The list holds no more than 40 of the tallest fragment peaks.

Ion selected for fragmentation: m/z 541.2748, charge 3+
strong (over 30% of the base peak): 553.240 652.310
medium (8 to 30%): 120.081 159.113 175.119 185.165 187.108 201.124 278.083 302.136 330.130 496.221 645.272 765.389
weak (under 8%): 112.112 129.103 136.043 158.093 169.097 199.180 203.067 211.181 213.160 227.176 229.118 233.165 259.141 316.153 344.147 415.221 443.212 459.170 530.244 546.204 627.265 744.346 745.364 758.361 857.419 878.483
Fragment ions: 175.119 -> y1; 496.221 -> y4; 553.240 -> y5; 652.310 -> y6; 765.389 -> y7; 878.483 -> y8; 187.108 -> b2; 302.136 -> b3; 415.221 -> b4; 530.244 -> b5; 645.272 -> b6; 744.346 -> b7; 857.419 -> b8; 158.093 -> y1-NH3; 259.141 -> y2-NH3; 169.097 -> b2-H2O; 627.265 -> b6-H2O; 159.113 -> a2; 185.165 -> int VI-CO; 199.180 -> int IL-CO; 201.124 -> int DI-CO; 203.067 -> int SD; 213.160 -> int VI; 227.176 -> int IL; 229.118 -> int DI; 278.083 -> int GGM(diox); 316.153 -> int SDI; 330.130 -> int DDV; 344.147 -> int DID; 443.212 -> int IDDV; 459.170 -> int DIDD
Putative IDs: {"VSDIDDVILVGGM(diox)TR": "probable, 85%"}
Modifications: dioxidation on M13 | Elemental formula: C67H116N18O26S | Calculated mass: 1620.8029 Da | Source protein: Chaperone protein DnaK (dnaK, Q0K757) | Location: 332-346 | Organism: Cupriavidus necator | Order not shown by the fragments: V1-S2, G12-T14

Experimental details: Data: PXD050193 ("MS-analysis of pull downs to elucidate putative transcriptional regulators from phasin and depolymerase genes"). Species of origin: Cupriavidus necator H16. Conditions of this sample: strain: Re2058/pCB113 (derived from H16); material: promoter pull-down eluate from crude protein extract; medium: mineral salts medium with canola oil and urea; treatment: promoter DNA pull-down. The sample was digested using trypsin. Source instrument: Q Exactive HF. The software merged each recognised isotope cluster into one peak at charge 1.